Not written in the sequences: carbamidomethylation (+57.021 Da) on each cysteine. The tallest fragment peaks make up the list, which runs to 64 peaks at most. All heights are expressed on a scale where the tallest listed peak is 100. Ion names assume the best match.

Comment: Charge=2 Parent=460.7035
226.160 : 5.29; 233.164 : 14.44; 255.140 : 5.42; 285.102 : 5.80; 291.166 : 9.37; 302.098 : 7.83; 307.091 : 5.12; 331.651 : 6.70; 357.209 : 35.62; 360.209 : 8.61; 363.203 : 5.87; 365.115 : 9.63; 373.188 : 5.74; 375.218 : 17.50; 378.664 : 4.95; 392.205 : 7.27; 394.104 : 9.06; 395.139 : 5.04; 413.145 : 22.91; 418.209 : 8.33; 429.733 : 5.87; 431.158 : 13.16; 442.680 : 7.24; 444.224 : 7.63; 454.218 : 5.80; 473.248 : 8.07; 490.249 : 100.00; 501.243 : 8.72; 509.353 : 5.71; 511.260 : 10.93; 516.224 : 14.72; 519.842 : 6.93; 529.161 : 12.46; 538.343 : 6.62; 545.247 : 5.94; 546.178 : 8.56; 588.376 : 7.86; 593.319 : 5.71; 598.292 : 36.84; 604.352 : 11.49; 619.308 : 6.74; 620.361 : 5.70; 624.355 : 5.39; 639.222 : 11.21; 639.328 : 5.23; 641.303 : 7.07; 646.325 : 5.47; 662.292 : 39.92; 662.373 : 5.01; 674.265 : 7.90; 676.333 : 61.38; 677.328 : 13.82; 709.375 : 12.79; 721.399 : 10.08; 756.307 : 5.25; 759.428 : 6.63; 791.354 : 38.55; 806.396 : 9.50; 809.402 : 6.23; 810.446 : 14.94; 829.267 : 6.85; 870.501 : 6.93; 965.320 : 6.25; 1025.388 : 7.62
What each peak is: y(3)-H2O (357.209), y(3) (375.218), b(3)-H2O (413.145), b(3) (431.158), y(4) (490.249), b(4) (546.178), y(5) (676.333), y(6) (791.354)
Proposed sequence: EDWDEVK (0.95)
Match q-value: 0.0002
Neutral mass: 919.392 Da
Residues whose order the peaks leave open: E5-K7

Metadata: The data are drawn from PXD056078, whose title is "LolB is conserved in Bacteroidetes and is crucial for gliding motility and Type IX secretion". Source species: Flavobacterium johnsoniae. Peptides were generated by digestion with trypsin. The spectra were recorded on timsTOF Pro.